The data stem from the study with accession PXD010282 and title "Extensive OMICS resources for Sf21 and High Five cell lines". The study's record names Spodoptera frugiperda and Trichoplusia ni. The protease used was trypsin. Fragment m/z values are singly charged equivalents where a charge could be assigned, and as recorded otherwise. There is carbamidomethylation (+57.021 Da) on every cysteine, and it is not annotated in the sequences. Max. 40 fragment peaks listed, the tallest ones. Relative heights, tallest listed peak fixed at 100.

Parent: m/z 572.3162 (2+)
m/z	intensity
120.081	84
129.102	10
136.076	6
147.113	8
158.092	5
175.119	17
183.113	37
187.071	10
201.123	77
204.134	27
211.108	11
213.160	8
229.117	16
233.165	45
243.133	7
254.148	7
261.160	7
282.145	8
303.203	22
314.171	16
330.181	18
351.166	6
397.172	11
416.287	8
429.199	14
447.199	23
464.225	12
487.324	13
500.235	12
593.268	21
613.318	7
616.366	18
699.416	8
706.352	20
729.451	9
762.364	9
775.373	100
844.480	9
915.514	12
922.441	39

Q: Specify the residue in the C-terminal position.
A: K, lysine.

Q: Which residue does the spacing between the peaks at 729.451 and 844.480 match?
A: The peaks are 115.029 apart, matching aspartate (D) with residue mass 115.027.

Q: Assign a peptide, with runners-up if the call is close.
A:
- EVADIEALVGK, probability 99%

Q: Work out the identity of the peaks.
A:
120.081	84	none
129.102	10	y1-H2O
136.076	6	none
147.113	8	y1
158.092	5	none
175.119	17	none
183.113	37	none
187.071	10	none
201.123	77	a2
204.134	27	y2
211.108	11	b2-H2O
213.160	8	none
229.117	16	b2
233.165	45	none
243.133	7	none
254.148	7	none
261.160	7	none
282.145	8	b3-H2O
303.203	22	y3
314.171	16	IEA internal
330.181	18	none
351.166	6	none
397.172	11	b4-H2O
416.287	8	y4
429.199	14	ADIE internal
447.199	23	none
464.225	12	none
487.324	13	y5
500.235	12	none
593.268	21	none
613.318	7	none
616.366	18	y6
699.416	8	none
706.352	20	none
729.451	9	y7
762.364	9	none
775.373	100	none
844.480	9	y8
915.514	12	y9
922.441	39	none

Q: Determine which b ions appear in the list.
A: b2.

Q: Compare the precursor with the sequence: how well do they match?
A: Calc. m/z 572.3164, error -0.4 ppm.